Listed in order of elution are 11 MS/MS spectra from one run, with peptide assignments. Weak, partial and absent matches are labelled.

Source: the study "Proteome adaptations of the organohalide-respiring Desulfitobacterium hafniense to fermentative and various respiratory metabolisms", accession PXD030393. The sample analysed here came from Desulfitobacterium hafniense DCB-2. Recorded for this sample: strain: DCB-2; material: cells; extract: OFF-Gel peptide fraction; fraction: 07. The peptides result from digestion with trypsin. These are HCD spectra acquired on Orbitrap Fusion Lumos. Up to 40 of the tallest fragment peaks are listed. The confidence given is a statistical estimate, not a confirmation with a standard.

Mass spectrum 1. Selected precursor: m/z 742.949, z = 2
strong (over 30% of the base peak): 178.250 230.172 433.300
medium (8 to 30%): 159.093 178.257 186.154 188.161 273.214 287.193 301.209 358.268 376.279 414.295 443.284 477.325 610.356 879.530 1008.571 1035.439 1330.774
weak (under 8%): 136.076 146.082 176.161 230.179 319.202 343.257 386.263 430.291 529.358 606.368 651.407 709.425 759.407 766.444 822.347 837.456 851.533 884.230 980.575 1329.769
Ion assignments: 376.279: y1 +K(tmt), 477.325: y2 +T, 606.368: y3 +E, 287.193: b1 +(tmt)-G, 386.263: b2 +V, 610.356: b4 +AH(ox), 709.425: b5 +V, 766.444: b6 +G, 879.530: b7 +L, 1008.571: b8 +E, 358.268: a2, 851.533: a7, 980.575: a8, 230.172: whole tag
Proposed sequence: (tmt)-GVAH(ox)VGLETK(tmt)
Reliability: medium, 75%
Precursor neutral mass: 1483.883 Da

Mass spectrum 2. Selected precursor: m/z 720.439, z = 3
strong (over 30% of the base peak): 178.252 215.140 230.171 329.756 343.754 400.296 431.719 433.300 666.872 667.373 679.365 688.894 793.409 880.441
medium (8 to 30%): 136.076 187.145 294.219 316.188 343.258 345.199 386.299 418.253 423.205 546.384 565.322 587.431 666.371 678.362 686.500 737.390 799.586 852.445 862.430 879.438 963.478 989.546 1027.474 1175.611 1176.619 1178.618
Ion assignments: 433.300: y2 +GK(tmt), 546.384: y3 +I, 587.431: b1 +(tmt)-K(tmt), 294.219: b1++, 686.500: b2 +V, 343.754: b2++, 799.586: b3 +I, 400.296: b3++, 230.171: whole tag
Proposed sequence: (tmt)-K(tmt)VIPSPSDTTEIGK(tmt)
Reliability: medium, 65%
Precursor neutral mass: 2158.295 Da

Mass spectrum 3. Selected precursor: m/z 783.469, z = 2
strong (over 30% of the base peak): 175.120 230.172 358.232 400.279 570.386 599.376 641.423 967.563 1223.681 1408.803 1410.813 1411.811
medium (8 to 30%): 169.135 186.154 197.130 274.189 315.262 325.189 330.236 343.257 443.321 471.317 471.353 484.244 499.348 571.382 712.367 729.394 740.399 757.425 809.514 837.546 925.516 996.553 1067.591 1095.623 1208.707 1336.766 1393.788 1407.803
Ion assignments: 175.120: y1 +R, 729.394: y6, 925.516: y8 +PV, 996.553: y9 +A, 1067.591: y10 +A, 1223.681: y12 +GV, 343.257: b1 +(tmt)-I, 400.279: b2 +G, 499.348: b3 +V, 570.386: b4 +A, 641.423: b5 +A, 837.546: b7 +PV, 712.367: y6-NH3, 315.262: a1, 471.353: a3, 325.189: PVQ internal, 230.172: whole tag
Proposed sequence: (tmt)-IGVAAPVPVQTER
Reliability: high, 99%
PTMs: a TMT 6/10/11-plex tag on the N-terminus; Formula: C67[13C]4H121N18[15N]O20; Calculated monoisotopic mass: 1564.9140 Da; Explained intensity: 49%; Precursor neutral mass: 1564.923 Da

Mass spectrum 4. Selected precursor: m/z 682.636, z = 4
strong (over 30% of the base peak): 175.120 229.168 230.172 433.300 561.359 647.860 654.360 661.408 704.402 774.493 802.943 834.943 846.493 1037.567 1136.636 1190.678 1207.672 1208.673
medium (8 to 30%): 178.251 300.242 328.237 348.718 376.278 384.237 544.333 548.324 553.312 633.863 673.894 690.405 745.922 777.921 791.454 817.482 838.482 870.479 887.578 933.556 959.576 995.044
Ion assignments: 376.278: y1 +K(tmt), 433.300: y2 +G, 561.359: y3 +Q, 846.493: y6 +GDI, 959.576: y7 +I, 647.860: b9++, 704.402: b10++ +I, 777.921: b11++ +M(ox), 834.943: b12++ +N, 544.333: y3-NH3, 230.172: whole tag
Proposed sequence: (tmt)-RRPEPNVSEIM(ox)NVIGDIQGK(tmt) selected as M+1
Reliability: fairly high, 90%
PTMs: a TMT 6/10/11-plex tag on the N-terminus, oxidation on M11 and a TMT 6/10/11-plex tag on K20; Formula: C111[13C]8H202N32[15N]2O36S; Calculated monoisotopic mass: 2725.4951 Da; Explained intensity: 32%; Precursor neutral mass: 2726.515 Da (M+1 peak)

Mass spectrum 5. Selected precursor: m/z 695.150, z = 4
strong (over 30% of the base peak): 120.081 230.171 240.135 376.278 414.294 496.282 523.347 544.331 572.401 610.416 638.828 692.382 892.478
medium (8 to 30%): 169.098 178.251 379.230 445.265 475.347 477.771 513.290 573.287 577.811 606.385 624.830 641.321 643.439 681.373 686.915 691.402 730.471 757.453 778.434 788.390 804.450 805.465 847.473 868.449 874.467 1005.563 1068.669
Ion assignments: 376.278: y1 +K(tmt), 475.347: y2 +V, 572.401: y3 +P, 643.439: y4 +A, 730.471: y5 +S, 1068.669: y9, 414.294: b2 +(tmt)-AL, 610.416: b4 +PV, 757.453: b5 +M(ox), 240.135: APA internal, 230.171: whole tag
Proposed sequence: (tmt)-ALPVM(ox)GGTAEAAVQPAPAAVSAPVK(tmt)
Reliability: fairly high, 90%
PTMs: a TMT 6/10/11-plex tag on the N-terminus, oxidation on M5 and a TMT 6/10/11-plex tag on K25; Formula: C118[13C]8H211N29[15N]2O36S; Calculated monoisotopic mass: 2776.5563 Da; Explained intensity: 41%; Precursor neutral mass: 2776.571 Da

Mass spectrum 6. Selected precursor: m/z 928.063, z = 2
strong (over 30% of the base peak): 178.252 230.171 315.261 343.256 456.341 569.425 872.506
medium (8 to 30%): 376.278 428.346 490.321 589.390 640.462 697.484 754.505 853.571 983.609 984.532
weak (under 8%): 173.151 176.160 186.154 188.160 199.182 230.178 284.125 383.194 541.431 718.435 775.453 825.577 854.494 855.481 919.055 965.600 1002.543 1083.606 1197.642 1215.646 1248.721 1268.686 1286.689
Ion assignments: -
Proposed sequence: no reliable match
Precursor neutral mass: 1854.111 Da

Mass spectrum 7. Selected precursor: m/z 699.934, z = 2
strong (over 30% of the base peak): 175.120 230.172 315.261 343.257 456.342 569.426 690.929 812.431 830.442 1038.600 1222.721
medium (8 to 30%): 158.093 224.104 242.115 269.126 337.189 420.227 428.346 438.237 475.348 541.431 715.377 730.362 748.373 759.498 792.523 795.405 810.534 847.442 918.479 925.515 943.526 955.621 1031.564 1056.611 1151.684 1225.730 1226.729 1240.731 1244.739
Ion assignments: 175.120: y1 +R, 830.442: y7, 943.526: y8 +I, 1056.611: y9 +L, 343.257: b1 +(tmt)-L, 456.342: b2 +L, 569.426: b3 +I, 810.534: b5 +P(ox)Q, 158.093: y1-NH3, 812.431: y7-H2O, 925.515: y8-H2O, 1038.600: y9-H2O, 792.523: b5-H2O, 315.261: a1, 428.346: a2, 541.431: a3, 690.929: prec-H2O++, 242.115: P(ox)Q internal, 230.172: whole tag
Proposed sequence: (tmt)-LLIP(ox)QLTAER
Reliability: medium, 70%
Precursor neutral mass: 1397.853 Da

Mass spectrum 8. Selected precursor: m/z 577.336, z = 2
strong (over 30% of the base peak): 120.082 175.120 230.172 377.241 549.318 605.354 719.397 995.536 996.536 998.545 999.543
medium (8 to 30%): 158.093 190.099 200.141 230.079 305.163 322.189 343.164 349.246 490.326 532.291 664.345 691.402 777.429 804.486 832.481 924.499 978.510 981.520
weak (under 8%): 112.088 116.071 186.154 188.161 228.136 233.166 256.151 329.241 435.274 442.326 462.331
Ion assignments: 175.120: y1 +R, 322.189: y2 +F, 435.274: y3 +I, 549.318: y4 +N, 664.345: y5 +D, 777.429: y6 +I, 377.241: b1 +(tmt)-F, 490.326: b2 +I, 605.354: b3 +D, 719.397: b4 +N, 832.481: b5 +I, 158.093: y1-NH3, 305.163: y2-NH3, 532.291: y4-NH3, 349.246: a1, 462.331: a2, 691.402: a4, 804.486: a5, 200.141: NI-CO internal, 228.136: NI internal, 230.079: DN internal, 343.164: IDN internal, 112.088: imm. R-NH3, 120.082: imm. F, 230.172: whole tag
Proposed sequence: (tmt)-FIDNIFR
Reliability: high, 99%
PTMs: a TMT 6/10/11-plex tag on the N-terminus; Formula: C52[13C]4H85N12[15N]O13; Calculated monoisotopic mass: 1152.6494 Da; Explained intensity: 73%; Precursor neutral mass: 1152.657 Da

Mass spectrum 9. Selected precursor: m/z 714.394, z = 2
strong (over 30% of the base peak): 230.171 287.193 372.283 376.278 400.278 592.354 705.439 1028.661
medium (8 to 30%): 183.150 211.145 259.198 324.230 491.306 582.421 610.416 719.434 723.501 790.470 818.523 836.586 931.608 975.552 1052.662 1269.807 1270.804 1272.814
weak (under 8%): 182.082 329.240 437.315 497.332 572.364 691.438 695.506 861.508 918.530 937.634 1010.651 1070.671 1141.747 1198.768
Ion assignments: 182.082: y1 +Y, 329.240: b1 +(tmt)-V, 572.364: b4 +VGS, 719.434: b5 +F, 790.470: b6 +A, 861.508: b7 +A, 918.530: b8 +G, 975.552: b9 +G, 691.438: a5, 230.171: whole tag
Proposed sequence: (tmt)-VVGSFAAGGITGY
Reliability: fairly high, 90%
PTMs: a TMT 6/10/11-plex tag on the N-terminus; Formula: C63[13C]4H103N14[15N]O19; Calculated monoisotopic mass: 1426.7659 Da; Explained intensity: 14%; Precursor neutral mass: 1426.773 Da

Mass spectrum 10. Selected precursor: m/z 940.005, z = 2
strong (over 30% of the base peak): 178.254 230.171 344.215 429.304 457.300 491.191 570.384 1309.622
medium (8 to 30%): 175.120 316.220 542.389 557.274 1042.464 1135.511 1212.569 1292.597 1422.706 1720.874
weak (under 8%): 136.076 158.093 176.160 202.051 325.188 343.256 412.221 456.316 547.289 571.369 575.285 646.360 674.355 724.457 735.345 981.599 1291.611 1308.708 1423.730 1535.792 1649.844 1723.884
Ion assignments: 175.120: y1 +R, 735.345: y5, 1042.464: y8 +GSY, 1212.569: y10 +GL, 1309.622: y11 +P, 1422.706: y12 +L, 1535.792: y13 +L, 344.215: b1 +(tmt)-N, 457.300: b2 +L, 570.384: b3 +L, 724.457: b5 +PG, 981.599: b8 +LGS, 158.093: y1-NH3, 491.191: y3-NH3, 1291.611: y11-H2O, 1292.597: y11-NH3, 316.220: a1, 429.304: a2, 542.389: a3, 325.188: PGLG internal, 412.221: PGLGS internal, 575.285: PGLGSY internal, 136.076: imm. Y, 230.171: whole tag
Proposed sequence: (tmt)-NLLPGLGSYVQW(diox)DR
Reliability: fairly high, 85%
PTMs: a TMT 6/10/11-plex tag on the N-terminus and dioxidation on W12; Formula: C82[13C]4H132N21[15N]O25; Calculated monoisotopic mass: 1877.9839 Da; Explained intensity: 82%; Precursor neutral mass: 1877.995 Da

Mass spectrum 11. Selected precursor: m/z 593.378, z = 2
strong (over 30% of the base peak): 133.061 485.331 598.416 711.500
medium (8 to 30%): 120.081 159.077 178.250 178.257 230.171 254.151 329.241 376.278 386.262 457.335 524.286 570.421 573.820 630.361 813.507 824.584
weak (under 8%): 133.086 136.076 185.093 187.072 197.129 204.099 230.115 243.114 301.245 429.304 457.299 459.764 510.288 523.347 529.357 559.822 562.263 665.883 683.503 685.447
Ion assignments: 133.061: y1 +N, 204.099: y2 +A, 329.241: b1 +(tmt)-V, 386.262: b2 +G, 485.331: b3 +V, 598.416: b4 +I, 711.500: b5 +I, 824.584: b6 +L, 187.072: y2-NH3, 301.245: a1, 457.335: a3, 570.421: a4, 683.503: a5, 159.077: TG internal, 230.115: TGA internal, 230.171: whole tag
Proposed sequence: (tmt)-VGVIILTGAN
Reliability: high, 99%
PTMs: a TMT 6/10/11-plex tag on the N-terminus; Formula: C51[13C]4H97N12[15N]O15; Calculated monoisotopic mass: 1184.7332 Da; Explained intensity: 62%; Precursor neutral mass: 1184.741 Da